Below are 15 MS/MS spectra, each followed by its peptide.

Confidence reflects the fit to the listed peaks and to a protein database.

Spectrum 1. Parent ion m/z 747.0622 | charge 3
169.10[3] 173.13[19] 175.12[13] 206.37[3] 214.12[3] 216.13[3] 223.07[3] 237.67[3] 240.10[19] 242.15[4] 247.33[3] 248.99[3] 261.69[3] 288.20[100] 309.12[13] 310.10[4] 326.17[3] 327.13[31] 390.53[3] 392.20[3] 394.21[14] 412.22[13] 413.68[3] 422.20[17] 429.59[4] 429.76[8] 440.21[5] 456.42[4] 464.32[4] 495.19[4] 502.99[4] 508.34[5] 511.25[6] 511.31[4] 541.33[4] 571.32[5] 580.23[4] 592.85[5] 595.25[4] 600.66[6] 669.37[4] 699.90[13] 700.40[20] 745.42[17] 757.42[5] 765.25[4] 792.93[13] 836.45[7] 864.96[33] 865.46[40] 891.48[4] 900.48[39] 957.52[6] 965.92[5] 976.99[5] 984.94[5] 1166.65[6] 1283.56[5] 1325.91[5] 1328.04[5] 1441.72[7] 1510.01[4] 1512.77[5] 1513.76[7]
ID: (pyro)-QQSIAGSADSKPIDVSRLDLR - 0.99
Calculated monoisotopic mass: 2238.1604 Da | Precursor mass error: +1.9 ppm | Source protein: Aminoacyl tRNA synthase complex-interacting multifunctional protein 1 (AIMP1, Q12904) | Measured neutral mass: 2238.165 Da
Peak identities: 175.12 y1+ | 216.13 int SK | 223.07 b2-NH3+ | 240.10 b2+ | 242.15 int IAG | 288.20 y2+ | 309.12 b3-H2O+ | 310.10 b3-NH3+ | 326.17 int PID | 327.13 b3+ | 412.22 a4+ | 422.20 b4-H2O+ | 429.76 y7++ | 440.21 b4+ | 511.25 b5+ | 699.90 y12++ | 700.40 y12++ iso1 | 757.42 y13++ | 792.93 y14++ | 836.45 y15++ | 864.96 y16++ | 865.46 y16++ iso1 | 891.48 y17-H2O++ | 900.48 y17++ | 1166.65 y10-NH3+

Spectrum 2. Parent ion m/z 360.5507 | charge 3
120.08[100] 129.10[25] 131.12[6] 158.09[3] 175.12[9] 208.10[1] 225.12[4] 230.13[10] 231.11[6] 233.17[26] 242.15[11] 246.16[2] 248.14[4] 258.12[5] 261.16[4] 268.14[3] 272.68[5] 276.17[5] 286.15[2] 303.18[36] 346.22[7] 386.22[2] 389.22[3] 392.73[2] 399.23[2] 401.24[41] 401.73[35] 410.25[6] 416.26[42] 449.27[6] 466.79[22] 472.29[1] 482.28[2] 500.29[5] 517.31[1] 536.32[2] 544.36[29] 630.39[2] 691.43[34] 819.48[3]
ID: FLQFKLGAR - 0.99
Calculated monoisotopic mass: 1078.6287 Da | Precursor mass error: +1.4 ppm | Source protein: Large ribosomal subunit protein mL46 (MRPL46, Q9H2W6) | Measured neutral mass: 1078.630 Da
Peak identities: 120.08 imm. F | 158.09 y1-NH3+ | 175.12 y1+ | 233.17 a2+ | 242.15 int LQ | 246.16 y2+ | 261.16 b2+ | 272.68 y5++ | 276.17 int FK | 286.15 y3-NH3+ | 303.18 y3+ | 346.22 y6++ | 389.22 b3+ | 399.23 y4-NH3+ | 401.73 y7-NH3++ | 410.25 y7++ | 416.26 y4+ | 466.79 y8++ | 517.31 int LQFK | 544.36 y5+ | 691.43 y6+ | 819.48 y7+

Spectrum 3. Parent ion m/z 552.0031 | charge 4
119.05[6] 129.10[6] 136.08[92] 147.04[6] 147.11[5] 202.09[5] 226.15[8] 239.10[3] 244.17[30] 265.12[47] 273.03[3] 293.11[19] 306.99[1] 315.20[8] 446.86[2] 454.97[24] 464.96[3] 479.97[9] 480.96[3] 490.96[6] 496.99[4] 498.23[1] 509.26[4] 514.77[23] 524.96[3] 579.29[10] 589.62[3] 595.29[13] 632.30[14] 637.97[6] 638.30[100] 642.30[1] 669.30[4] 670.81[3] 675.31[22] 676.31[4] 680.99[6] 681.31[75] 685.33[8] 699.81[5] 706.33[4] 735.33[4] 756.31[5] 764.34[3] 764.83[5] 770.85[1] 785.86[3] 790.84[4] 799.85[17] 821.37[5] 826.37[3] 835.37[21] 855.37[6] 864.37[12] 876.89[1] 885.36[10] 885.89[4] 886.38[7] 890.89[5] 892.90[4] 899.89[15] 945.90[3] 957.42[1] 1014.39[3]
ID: YEEEERPN(deam)EIREDAEAPK - 0.99
Calculated monoisotopic mass: 2203.9869 Da | Precursor mass error: -1.6 ppm | Source protein: CXADR-like membrane protein (CLMP, Q9H6B4) | Measured neutral mass: 2203.983 Da
Peak identities: 129.10 y1-H2O+ | 136.08 imm. Y | 147.11 y1+ | 226.15 y2-H2O+ | 244.17 y2+ | 265.12 a2+ | 293.11 b2+ | 315.20 y3+ | 498.23 int ERPN(deam) | 509.26 y13+++ | 514.77 y9++ | 579.29 y10++ | 595.29 y15+++ | 638.30 y16+++ | 681.31 y17+++ | 685.33 y12++ | 945.90 b15++

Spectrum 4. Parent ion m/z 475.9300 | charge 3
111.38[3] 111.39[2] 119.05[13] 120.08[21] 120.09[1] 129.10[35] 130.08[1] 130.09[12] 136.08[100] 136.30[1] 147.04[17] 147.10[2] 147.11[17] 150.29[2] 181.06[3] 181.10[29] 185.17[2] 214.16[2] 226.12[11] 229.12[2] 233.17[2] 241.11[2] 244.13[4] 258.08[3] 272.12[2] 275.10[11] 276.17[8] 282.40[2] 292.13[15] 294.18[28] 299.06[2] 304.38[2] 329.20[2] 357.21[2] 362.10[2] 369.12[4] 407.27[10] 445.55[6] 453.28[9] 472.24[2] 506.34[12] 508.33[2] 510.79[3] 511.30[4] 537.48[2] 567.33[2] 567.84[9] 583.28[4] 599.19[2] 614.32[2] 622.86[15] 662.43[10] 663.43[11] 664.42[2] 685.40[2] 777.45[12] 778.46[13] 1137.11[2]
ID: YQLDKDGVVLFK at M+1 - 0.90
Calculated monoisotopic mass: 1423.7711 Da | Source protein: Protein disulfide-isomerase (P4HB, P07237) | Measured neutral mass: 1424.768 Da (M+1 peak)
Peak identities: 120.08 imm. F | 129.10 y1-H2O+ | 130.09 y1-NH3+ | 136.08 imm. Y | 147.11 y1+ | 229.12 int LD | 244.13 int DK | 272.12 int DGV | 275.10 b2-NH3+ | 276.17 y2-H2O+ | 292.13 b2+ | 294.18 y2+ | 357.21 int LDK | 407.27 y3+ | 453.28 y8++ | 472.24 int LDKD | 506.34 y4+ | 510.79 y9++ | 511.30 y9++ iso1 | 567.33 y10++ | 567.84 y10++ iso1 | 662.43 y6+ | 663.43 y6+ iso1 | 777.45 y7+ | 778.46 y7+ iso1

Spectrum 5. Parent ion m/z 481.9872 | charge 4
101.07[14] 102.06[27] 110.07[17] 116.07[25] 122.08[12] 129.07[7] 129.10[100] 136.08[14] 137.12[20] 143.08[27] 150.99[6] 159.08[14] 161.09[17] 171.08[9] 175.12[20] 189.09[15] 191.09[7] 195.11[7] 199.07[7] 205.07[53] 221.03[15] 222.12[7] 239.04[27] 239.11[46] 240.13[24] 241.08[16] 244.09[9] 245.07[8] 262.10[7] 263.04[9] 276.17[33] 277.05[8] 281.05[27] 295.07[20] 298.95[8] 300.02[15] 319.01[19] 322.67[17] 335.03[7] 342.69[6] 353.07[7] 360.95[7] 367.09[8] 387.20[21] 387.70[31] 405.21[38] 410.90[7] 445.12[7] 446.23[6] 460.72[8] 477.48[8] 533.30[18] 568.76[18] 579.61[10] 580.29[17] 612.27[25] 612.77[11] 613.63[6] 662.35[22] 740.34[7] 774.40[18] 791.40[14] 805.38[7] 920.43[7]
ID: STKEKQSSEEEEKETR - 0.99
Calculated monoisotopic mass: 1923.9021 Da | Precursor mass error: +9.1 ppm | Source protein: Zinc transporter SLC39A7 (SLC39A7, Q92504) | Measured neutral mass: 1923.920 Da
Peak identities: 101.07 imm. Q | 102.06 imm. E | 161.09 a2+ | 171.08 b2-H2O+ | 175.12 y1+ | 189.09 b2+ | 276.17 y2+ | 322.67 y5-H2O++ | 342.69 b6-H2O++ | 387.20 y3-H2O+ | 405.21 y3+ | 446.23 b4+ | 460.72 y7++ | 477.48 prec-H2O++++ | 533.30 y4+ | 568.76 y9++ | 579.61 y14+++ | 612.27 y10++ | 662.35 y5+ | 740.34 y12++ | 791.40 y6+ | 920.43 y7+

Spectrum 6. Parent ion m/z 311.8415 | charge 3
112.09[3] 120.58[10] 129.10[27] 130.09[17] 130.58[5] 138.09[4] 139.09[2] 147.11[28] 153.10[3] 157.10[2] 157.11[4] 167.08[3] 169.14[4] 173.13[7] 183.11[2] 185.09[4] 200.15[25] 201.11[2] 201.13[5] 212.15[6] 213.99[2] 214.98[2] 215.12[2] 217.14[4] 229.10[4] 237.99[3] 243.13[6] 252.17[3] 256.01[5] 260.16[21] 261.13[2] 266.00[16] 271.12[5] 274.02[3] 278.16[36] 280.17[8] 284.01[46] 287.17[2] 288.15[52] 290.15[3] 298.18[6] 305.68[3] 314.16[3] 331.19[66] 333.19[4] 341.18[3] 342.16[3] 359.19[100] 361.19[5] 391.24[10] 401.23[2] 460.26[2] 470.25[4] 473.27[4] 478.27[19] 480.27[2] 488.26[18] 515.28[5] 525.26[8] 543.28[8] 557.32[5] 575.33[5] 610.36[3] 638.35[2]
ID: RMAPSIMK - 0.99
Calculated monoisotopic mass: 932.4936 Da | Precursor mass error: +9.7 ppm | Source protein: Syntenin-1 (SDCBP, O00560) | Measured neutral mass: 932.503 Da
Peak identities: 112.09 imm. R-NH3 | 129.10 y1-H2O+ | 130.09 y1-NH3+ | 147.11 y1+ | 157.10 int PS-CO | 167.08 int PS-H2O | 173.13 int SI-CO | 183.11 int SI-H2O | 185.09 int PS | 201.13 int SI | 260.16 a2+ | 261.13 y2-NH3+ | 271.12 b2-NH3+ | 278.16 y2+ | 280.17 int PSI-H2O | 288.15 b2+ | 298.18 int PSI | 331.19 a3+ | 341.18 b3-H2O+ | 342.16 b3-NH3+ | 359.19 b3+ | 391.24 y3+ | 460.26 y4-H2O+ | 478.27 y4+ | 515.28 a5+ | 525.26 b5-H2O+ | 543.28 b5+ | 557.32 y5-H2O+ | 575.33 y5+ | 638.35 b6-H2O+

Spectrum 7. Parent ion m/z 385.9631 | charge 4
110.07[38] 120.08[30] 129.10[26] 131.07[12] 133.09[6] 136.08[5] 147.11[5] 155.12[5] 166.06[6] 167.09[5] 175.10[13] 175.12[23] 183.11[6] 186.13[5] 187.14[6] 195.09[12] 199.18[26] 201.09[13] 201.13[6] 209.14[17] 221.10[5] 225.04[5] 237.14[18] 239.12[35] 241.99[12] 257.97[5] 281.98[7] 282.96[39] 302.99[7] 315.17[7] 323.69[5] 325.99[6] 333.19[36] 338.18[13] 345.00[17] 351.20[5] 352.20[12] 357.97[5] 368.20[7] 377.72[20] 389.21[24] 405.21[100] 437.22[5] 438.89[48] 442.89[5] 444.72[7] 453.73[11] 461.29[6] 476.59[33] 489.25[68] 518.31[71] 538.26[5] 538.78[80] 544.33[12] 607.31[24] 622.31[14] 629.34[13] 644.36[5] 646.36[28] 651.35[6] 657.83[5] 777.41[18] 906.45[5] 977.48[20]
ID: ILTHVAEMQGKSAR - 0.99
Calculated monoisotopic mass: 1539.8191 Da | Precursor mass error: +2.7 ppm | Source protein: SUN domain-containing protein 2 (SUN2, Q9UH99) | Measured neutral mass: 1539.823 Da
Peak identities: 110.07 imm. H | 175.12 y1+ | 186.13 int GK | 199.18 a2+ | 201.09 int AE | 209.14 int HV-CO | 221.10 int TH-H2O | 237.14 int HV | 239.12 int TH | 315.17 y3-H2O+ | 323.69 y6++ | 333.19 y3+ | 338.18 int THV | 352.20 int LTH | 389.21 y7++ | 405.21 y11+++ | 437.22 int HVAE | 438.89 y12+++ | 444.72 y8-H2O++ | 453.73 y8++ | 461.29 y4+ | 476.59 y13+++ | 489.25 y9++ | 518.31 y5+ | 538.78 y10++ | 607.31 y11++ | 629.34 y6-NH3+ | 646.36 y6+ | 657.83 y12++ | 777.41 y7+ | 906.45 y8+ | 977.48 y9+

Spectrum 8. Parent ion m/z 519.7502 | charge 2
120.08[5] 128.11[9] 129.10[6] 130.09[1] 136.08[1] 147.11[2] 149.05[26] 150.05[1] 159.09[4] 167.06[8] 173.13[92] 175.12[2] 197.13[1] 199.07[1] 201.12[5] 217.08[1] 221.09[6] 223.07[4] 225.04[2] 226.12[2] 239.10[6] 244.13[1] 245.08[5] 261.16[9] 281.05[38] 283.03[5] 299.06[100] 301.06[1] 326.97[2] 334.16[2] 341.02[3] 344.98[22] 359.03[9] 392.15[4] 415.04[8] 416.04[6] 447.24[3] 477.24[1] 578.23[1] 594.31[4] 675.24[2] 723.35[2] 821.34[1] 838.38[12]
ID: SIN(deam)EFWNK - 0.99
Calculated monoisotopic mass: 1037.4818 Da | Precursor mass error: +3.9 ppm | Source protein: Kinetochore protein Spc25 (SPC25, Q9HBM1) | Measured neutral mass: 1037.486 Da
Peak identities: 120.08 imm. F | 129.10 y1-H2O+ | 130.09 y1-NH3+ | 147.11 y1+ | 159.09 imm. W | 173.13 a2+ | 201.12 b2+ | 244.13 y2-NH3+ | 261.16 y2+ | 392.15 int N(deam)EF | 447.24 y3+ | 594.31 y4+ | 723.35 y5+ | 838.38 y6+

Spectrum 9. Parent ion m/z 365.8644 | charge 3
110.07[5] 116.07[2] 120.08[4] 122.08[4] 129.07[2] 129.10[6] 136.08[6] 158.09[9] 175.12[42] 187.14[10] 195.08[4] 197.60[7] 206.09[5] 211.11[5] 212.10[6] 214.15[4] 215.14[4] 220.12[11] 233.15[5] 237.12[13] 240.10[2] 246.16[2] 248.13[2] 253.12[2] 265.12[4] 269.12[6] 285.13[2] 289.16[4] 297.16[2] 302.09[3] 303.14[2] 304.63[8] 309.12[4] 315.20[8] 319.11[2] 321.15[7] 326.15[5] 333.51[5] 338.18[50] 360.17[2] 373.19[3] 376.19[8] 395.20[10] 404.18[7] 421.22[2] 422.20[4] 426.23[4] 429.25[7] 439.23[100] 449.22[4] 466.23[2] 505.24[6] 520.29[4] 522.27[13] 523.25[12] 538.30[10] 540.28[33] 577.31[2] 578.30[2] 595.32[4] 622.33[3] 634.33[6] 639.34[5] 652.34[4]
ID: TLTQGGVTYR - 0.99
Calculated monoisotopic mass: 1094.5720 Da | Precursor mass error: -0.6 ppm | Source protein: Four and a half LIM domains protein 3 (FHL3, Q13643) | Measured neutral mass: 1094.571 Da
Peak identities: 136.08 imm. Y | 158.09 y1-NH3+ | 175.12 y1+ | 187.14 a2+ | 211.11 y3-H2O++ | 215.14 b2+ | 220.12 y3++ | 237.12 int TY-CO | 265.12 int TY | 289.16 y5-H2O++ | 321.15 y2-NH3+ | 338.18 y2+ | 421.22 y3-H2O+ | 422.20 y3-NH3+ | 426.23 b4-H2O+ | 439.23 y3+ | 520.29 y4-H2O+ | 538.30 y4+ | 540.28 b6-H2O+ | 577.31 y5-H2O+ | 595.32 y5+ | 634.33 y6-H2O+ | 639.34 b7-H2O+ | 652.34 y6+

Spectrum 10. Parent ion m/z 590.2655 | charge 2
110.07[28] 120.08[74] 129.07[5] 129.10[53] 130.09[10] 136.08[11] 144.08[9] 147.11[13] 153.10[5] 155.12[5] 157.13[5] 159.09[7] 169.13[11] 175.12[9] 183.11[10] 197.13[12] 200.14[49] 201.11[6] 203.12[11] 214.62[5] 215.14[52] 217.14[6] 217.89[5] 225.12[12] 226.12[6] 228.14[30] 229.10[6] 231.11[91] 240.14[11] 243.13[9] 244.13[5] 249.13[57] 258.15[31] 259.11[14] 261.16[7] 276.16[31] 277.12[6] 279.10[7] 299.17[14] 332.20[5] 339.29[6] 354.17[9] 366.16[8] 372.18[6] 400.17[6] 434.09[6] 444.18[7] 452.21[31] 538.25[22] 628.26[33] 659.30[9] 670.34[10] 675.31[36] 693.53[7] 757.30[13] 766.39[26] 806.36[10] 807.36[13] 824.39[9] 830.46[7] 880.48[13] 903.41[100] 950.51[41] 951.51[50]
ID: (ac)-SFPMHFDEK - 0.98
Calculated monoisotopic mass: 1178.5066 Da | Precursor mass error: +8.3 ppm | Source protein: ERO1-like protein beta (ERO1B, Q86YB8) | Measured neutral mass: 1178.516 Da
Peak identities: 110.07 imm. H | 120.08 imm. F | 129.10 y1-H2O+ | 130.09 y1-NH3+ | 147.11 y1+ | 249.13 a2+ | 258.15 y2-H2O+ | 259.11 b2-H2O+ | 276.16 y2+ | 277.12 b2+ | 366.16 int PMH | 400.17 int HFD | 452.21 y7++ | 538.25 y4+ | 628.26 int PMHFD | 675.31 y5+ | 757.30 int PMHFDE | 806.36 y6+ | 903.41 y7+

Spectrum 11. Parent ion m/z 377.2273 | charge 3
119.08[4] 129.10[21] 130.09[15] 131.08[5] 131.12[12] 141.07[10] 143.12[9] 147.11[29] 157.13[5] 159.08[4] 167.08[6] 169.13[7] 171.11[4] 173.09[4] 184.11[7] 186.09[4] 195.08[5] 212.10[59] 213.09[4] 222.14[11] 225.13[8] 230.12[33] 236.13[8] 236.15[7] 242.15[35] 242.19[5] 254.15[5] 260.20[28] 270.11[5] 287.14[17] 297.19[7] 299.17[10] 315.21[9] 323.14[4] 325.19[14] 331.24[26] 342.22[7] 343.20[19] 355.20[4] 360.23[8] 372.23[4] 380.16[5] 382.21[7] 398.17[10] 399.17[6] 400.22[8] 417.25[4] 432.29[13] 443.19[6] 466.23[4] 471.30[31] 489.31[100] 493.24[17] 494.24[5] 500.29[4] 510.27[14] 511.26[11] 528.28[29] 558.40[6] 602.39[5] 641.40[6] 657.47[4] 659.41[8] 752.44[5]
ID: LQTQGLGTALK - 0.99
Calculated monoisotopic mass: 1128.6503 Da | Precursor mass error: +8.7 ppm | Measured neutral mass: 1128.660 Da
Peak identities: 129.10 y1-H2O+ | 130.09 y1-NH3+ | 131.08 int GT-CO | 141.07 int GT-H2O | 143.12 int GL-CO | 147.11 y1+ | 159.08 int GT | 171.11 int GL | 173.09 int TA | 186.09 int QG | 212.10 int QT-H2O | 225.13 b2-NH3+ | 230.12 int QT | 236.15 y5-H2O++ | 242.15 b2+ | 242.19 y2-H2O+ | 260.20 y2+ | 287.14 int TQG | 299.17 int QGL | 315.21 a3+ | 325.19 b3-H2O+ | 331.24 y3+ | 343.20 b3+ | 400.22 int TQGL | 432.29 y4+ | 471.30 y5-H2O+ | 489.31 y5+ | 500.29 a5+ | 510.27 b5-H2O+ | 511.26 b5-NH3+ | 528.28 b5+ | 602.39 y6+ | 641.40 y7-H2O+ | 659.41 y7+

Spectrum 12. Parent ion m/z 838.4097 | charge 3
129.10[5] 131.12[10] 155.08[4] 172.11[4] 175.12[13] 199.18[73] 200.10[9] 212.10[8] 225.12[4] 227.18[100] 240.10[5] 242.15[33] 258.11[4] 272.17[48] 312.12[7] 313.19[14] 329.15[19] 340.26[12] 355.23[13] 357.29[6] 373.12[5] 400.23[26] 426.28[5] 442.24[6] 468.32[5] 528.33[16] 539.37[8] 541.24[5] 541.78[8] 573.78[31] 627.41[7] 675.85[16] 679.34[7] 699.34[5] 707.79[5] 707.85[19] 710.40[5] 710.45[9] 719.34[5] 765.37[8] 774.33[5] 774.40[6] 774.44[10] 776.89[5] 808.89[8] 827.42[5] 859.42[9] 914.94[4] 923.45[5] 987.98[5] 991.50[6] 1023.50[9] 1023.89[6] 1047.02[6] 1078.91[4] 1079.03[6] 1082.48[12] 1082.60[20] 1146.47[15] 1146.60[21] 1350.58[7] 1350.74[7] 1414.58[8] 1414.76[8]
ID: LLIQAEQTSDGPNPC(cam)DM(ox)VKQPR - 0.90
Calculated monoisotopic mass: 2512.2050 Da | Precursor mass error: +0.9 ppm | Source protein: Voltage-dependent calcium channel subunit alpha-2/delta-1 (CACNA2D1, P54289) | Measured neutral mass: 2512.207 Da
Peak identities: 175.12 y1+ | 199.18 a2+ | 227.18 b2+ | 272.17 y2+ | 313.19 int IQA | 329.15 int QAE | 340.26 b3+ | 355.23 int LIQ | 373.12 int PC(cam)D | 400.23 y3+ | 426.28 int LIQA | 468.32 b4+

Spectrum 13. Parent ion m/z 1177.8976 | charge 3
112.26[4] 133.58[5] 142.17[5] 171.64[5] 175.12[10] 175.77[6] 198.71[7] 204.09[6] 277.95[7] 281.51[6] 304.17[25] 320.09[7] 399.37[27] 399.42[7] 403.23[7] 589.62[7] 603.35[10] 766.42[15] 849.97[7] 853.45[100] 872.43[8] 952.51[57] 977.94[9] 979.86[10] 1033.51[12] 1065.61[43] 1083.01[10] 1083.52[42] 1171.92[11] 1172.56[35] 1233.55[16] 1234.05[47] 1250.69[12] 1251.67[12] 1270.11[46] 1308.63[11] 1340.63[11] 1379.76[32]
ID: ENNPPGC(cam)HIFTVSAQDADAQENALVSYSLVER - 0.90
Calculated monoisotopic mass: 3530.6372 Da | Precursor mass error: +9.5 ppm | Source protein: Protocadherin alpha-13 (PCDHA13, Q9Y5I0) | Measured neutral mass: 3530.671 Da
Peak identities: 175.12 y1+ | 304.17 y2+ | 403.23 y3+ | 603.35 y5+ | 766.42 y6+ | 853.45 y7+ | 952.51 y8+ | 1065.61 y9+ | 1234.05 b23++ | 1250.69 y11+

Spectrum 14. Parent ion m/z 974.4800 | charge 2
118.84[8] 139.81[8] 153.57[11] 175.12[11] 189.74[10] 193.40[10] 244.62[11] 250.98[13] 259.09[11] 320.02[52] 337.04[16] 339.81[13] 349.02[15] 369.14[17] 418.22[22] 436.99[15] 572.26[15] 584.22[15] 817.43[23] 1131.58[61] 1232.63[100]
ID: EEQSQITSQVTGQIGWR at M+1 - 0.90
Calculated monoisotopic mass: 1945.9494 Da | Source protein: AP-2 complex subunit mu (AP2M1, Q96CW1) | Measured neutral mass: 1946.945 Da (M+1 peak)
Peak identities: 175.12 y1+ | 259.09 b2+ | 369.14 b3-H2O+ | 418.22 y3+ | 584.22 b5-H2O+ | 817.43 y7+ | 1131.58 y10+ | 1232.63 y11+

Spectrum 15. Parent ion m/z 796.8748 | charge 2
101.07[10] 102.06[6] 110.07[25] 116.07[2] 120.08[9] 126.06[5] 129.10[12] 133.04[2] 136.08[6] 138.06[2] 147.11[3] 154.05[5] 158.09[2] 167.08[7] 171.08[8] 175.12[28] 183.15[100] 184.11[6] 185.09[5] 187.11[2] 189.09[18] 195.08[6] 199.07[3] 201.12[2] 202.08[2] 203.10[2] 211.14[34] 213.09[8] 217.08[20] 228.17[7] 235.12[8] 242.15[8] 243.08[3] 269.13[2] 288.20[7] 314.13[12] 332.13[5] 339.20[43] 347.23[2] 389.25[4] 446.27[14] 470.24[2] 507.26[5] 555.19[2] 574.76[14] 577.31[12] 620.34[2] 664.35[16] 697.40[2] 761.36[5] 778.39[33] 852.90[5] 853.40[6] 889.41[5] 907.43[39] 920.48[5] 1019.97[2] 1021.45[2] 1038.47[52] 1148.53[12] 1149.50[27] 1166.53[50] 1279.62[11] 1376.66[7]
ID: SEPIQMENSMGTLR - 0.99
Calculated monoisotopic mass: 1591.7334 Da | Precursor mass error: +1.0 ppm | Source protein: B2 bradykinin receptor (BDKRB2, P30411) | Measured neutral mass: 1591.735 Da
Peak identities: 101.07 imm. Q | 102.06 imm. E | 158.09 y1-NH3+ | 175.12 y1+ | 183.15 int PI-CO | 189.09 a2+ | 199.07 b2-H2O+ | 202.08 int NS | 211.14 int PI | 217.08 b2+ | 242.15 int IQ | 288.20 y2+ | 314.13 b3+ | 339.20 int PIQ | 389.25 y3+ | 446.27 y4+ | 470.24 int PIQM | 574.76 y10-H2O++ | 577.31 y5+ | 664.35 y6+ | 761.36 y7-NH3+ | 778.39 y7+ | 889.41 y8-H2O+ | 907.43 y8+ | 1021.45 y9-NH3+ | 1038.47 y9+ | 1149.50 y10-NH3+ | 1166.53 y10+ | 1279.62 y11+ | 1376.66 y12+

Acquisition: The sample was obtained from Homo sapiens. The proteins underwent trypsin digestion. Precursor fragmentation: HCD.